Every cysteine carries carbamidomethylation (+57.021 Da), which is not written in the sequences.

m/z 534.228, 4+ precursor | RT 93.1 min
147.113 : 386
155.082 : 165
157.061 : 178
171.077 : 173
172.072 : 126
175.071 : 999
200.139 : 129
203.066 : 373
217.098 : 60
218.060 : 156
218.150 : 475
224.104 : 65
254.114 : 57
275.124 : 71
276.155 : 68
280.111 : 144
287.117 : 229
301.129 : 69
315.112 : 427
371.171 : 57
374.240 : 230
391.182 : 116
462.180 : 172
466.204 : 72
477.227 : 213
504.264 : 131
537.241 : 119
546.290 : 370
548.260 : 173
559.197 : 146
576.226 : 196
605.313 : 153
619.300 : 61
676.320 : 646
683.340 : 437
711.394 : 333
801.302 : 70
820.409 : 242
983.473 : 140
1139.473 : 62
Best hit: DSPGCFNAGNMYHHGDGVAK (0.90)
Modifications: only the fixed ones | Elemental formula: C89H128N28O30S2 | Calculated monoisotopic mass: 2132.8793 Da | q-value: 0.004 | Observed mass: 2132.883 Da | Residues whose order the peaks leave open: D1-S2, P3-M11, G15-D16, G17-V18
Labelled peaks:
147.11,y(1)+
155.08,int(PG)
172.07,int(GN)
175.07,a(2)+
200.14,y(2)-H2O+
203.07,b(2)+
218.06,int(GC)
218.15,y(2)+
275.12,int(HH)
301.13,int(YH)
315.11,int(PGC)
374.24,y(4)+
462.18,int(PGCF)
546.29,y(6)+
576.23,int(PGCFN)
683.34,y(7)+
820.41,y(8)+
983.47,y(9)+

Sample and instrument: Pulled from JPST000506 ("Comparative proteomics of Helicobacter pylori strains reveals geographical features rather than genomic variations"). Conditions of this sample: organism: Helicobacter pylori. Peptides were produced with trypsin as the protease.